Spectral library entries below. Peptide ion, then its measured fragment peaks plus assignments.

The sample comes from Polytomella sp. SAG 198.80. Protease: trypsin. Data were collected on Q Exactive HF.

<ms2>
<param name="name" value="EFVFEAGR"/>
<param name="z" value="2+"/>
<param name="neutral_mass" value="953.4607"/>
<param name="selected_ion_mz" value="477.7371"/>
<x>120.081 129.103 131.118 136.076 158.093 175.119 197.129 215.122 219.150 231.113 232.139 244.093 246.124 247.145 249.124 251.103 259.108 263.102 277.120 286.150 290.147 303.177 330.185 334.141 358.175 362.181 374.133 376.187 379.205 391.162 411.700 414.208 420.255 432.220 450.247 451.895 455.903 461.901 462.235 491.232 514.758 529.300 531.319 544.249 560.323 562.269 564.291 579.289 597.315 604.308 621.315 637.328 651.349 665.342 673.406 678.356 693.333 712.341 750.402 778.431 790.395 817.455 823.373 840.397</x>
<int>11 4 2 5 3 9 2 4 4 7 4 2 3 2 19 3 3 3 10 3 2 14 2 3 2 4 2 3 6 3 7 6 2 28 9 2 2 5 3 2 3 5 3 2 6 6 3 100 39 3 4 22 15 7 7 66 5 70 4 4 5 6 30 34</int>
<annotation>"imm F" "" "" "" "y1-NH3" "y1" "" "" "internal FV-CO" "" "y2" "" "" "internal FV" "a2" "" "b2-H2O" "" "b2" "y3-NH3" "y5++" "y3" "" "" "b3-H2O" "" "" "b3" "" "" "" "y4-H2O" "" "y4" "" "" "" "" "" "" "" "" "" "" "" "" "" "y5" "" "" "" "" "" "" "" "y6" "" "" "" "" "" "" "" ""</annotation>
</ms2>
Confidence: 0.99

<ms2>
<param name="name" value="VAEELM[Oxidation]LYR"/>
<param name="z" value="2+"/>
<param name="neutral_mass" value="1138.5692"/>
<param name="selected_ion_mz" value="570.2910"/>
<x>110.071 120.081 129.102 136.076 143.118 147.113 171.113 173.092 175.119 187.144 201.087 232.140 235.144 256.129 263.137 265.118 273.120 293.113 338.182 372.172 376.183 389.212 422.154 436.719 440.278 444.234 451.267 493.190 518.288 534.306 539.245 552.277 560.808 584.284 588.274 590.325 598.303 641.302 647.388 651.339 681.340 711.387 715.337 743.396 746.856 752.379 758.410 763.362 776.432 783.369 822.401 840.419 865.465 868.528 879.443 887.454 900.501 905.471 940.451 969.474 976.508 1001.559 1040.507 1056.475</x>
<int>5 4 8 15 7 3 6 3 11 4 5 4 7 3 3 6 3 4 6 3 4 7 3 8 6 6 9 4 3 8 8 27 5 3 4 5 9 3 24 14 9 13 40 5 8 11 5 4 37 4 6 36 10 17 10 15 12 100 17 34 93 17 38 20</int>
<annotation>"" "" "" "imm Y" "a2" "" "b2" "" "y1" "" "" "" "" "" "" "" "" "" "y2" "" "" "" "" "" "" "" "y3" "" "" "y4-CH4SO" "" "" "" "" "" "" "y4" "" "y5-CH4SO" "" "" "y5" "" "" "" "" "" "" "y6-CH4SO" "" "" "y6" "" "" "" "" "" "y7-CH4SO" "" "y7" "y8-CH4SO" "" "y8" ""</annotation>
</ms2>
Confidence: 0.99